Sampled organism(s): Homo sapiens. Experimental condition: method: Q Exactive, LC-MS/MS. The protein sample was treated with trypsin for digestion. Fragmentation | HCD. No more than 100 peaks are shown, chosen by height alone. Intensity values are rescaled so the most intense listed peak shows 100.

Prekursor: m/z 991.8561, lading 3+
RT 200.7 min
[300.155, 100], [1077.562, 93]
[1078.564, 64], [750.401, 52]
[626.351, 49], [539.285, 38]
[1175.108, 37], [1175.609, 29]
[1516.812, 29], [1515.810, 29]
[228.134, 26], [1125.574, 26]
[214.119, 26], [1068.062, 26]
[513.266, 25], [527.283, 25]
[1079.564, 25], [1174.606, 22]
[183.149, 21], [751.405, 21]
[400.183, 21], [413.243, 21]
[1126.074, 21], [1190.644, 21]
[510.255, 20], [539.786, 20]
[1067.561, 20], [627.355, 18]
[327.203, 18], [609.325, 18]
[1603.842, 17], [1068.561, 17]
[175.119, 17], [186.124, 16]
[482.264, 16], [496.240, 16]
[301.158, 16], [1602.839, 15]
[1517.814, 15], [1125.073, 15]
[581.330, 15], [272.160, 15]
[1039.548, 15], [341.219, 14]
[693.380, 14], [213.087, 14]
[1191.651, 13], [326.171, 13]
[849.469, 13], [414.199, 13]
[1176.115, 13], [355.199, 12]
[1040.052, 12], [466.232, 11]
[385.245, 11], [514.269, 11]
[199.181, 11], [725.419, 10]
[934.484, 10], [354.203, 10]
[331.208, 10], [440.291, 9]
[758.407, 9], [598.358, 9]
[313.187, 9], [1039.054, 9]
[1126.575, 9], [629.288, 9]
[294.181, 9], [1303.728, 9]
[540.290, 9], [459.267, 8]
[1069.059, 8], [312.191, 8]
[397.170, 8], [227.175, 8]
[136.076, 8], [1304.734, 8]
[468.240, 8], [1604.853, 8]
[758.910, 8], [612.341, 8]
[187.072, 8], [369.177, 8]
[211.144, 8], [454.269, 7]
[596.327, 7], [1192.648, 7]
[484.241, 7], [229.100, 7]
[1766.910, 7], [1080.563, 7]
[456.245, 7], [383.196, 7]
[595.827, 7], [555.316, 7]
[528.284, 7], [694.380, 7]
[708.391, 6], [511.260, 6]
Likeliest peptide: ADIINVVN[+0.9840]GPITYSPDILPMVGPHQGVR
Confidence: 99%
Chemical formula: C133H213N35O40S | Precursor error: +1.2 ppm | Explained intensity: 86% | Bonds covered: 20 of 27 | Neutral mass: 2972.546 Da | Order taken from the database: A1-D2, P10-Y13, P15-D16, P19-M20, G26-V27
Fragment annotation: 136.076 is imm Y, 175.119 is y_1, 183.149 is int. PI-CO, 186.124 is int. NV-CO, 187.072 is b_2, 199.181 is int. II-CO, 211.144 is int. PI, 213.087 is int. PD, 214.119 is int. NV, 227.175 is int. II, 228.134 is int. IN, 229.100 is int. PM, 272.160 is a_3, 294.181 is int. PIT-H2O, 300.155 is b_3, 301.158 is b_3 13C, 312.191 is int. PIT, 313.187 is int. NVV, 326.171 is int. PDI, 327.203 is int. INV, 331.208 is y_3, 341.219 is int. IIN, 369.177 is int. VN[+0.9840]GP, 385.245 is a_4, 413.243 is b_4, 456.245 is int. DIIN, 459.267 is y_4, 510.255 is b_5-NH3, 511.260 is b_5-NH3 13C, 527.283 is b_5, 528.284 is b_5 13C, 539.285 is y_10++, 539.786 is y_10++ 13C, 540.290 is y_10++ 13C2, 595.827 is y_11++, 596.327 is y_5, 598.358 is a_6, 609.325 is b_6-NH3, 626.351 is b_6, 627.355 is b_6 13C, 693.380 is y_6, 694.380 is y_6 13C, 708.391 is b_7-NH3, 725.419 is b_7, 750.401 is y_7, 751.405 is y_7 13C, 758.407 is y_14++, 758.910 is y_14++ 13C, 849.469 is y_8, 1039.054 is y_19++, 1039.548 is y_19++ 13C, 1040.052 is y_19++ 13C2, 1067.561 is y_20++, 1068.062 is y_20++ 13C, 1068.561 is y_20++ 13C2, 1069.059 is y_20++ 13C3, 1077.562 is y_10, 1078.564 is y_10 13C, 1079.564 is y_10 13C2, 1080.563 is y_10 13C3, 1125.073 is y_21++, 1125.574 is y_21++ 13C, 1126.074 is y_21++ 13C2, 1126.575 is y_21++ 13C3, 1174.606 is y_22++, 1175.108 is y_22++ 13C, 1175.609 is y_22++ 13C2, 1176.115 is y_22++ 13C3, 1190.644 is y_11, 1191.651 is y_11 13C, 1192.648 is y_11 13C2, 1303.728 is y_12, 1304.734 is y_12 13C, 1515.810 is y_14, 1516.812 is y_14 13C, 1517.814 is y_14 13C2, 1602.839 is y_15, 1603.842 is y_15 13C, 1604.853 is y_15 13C2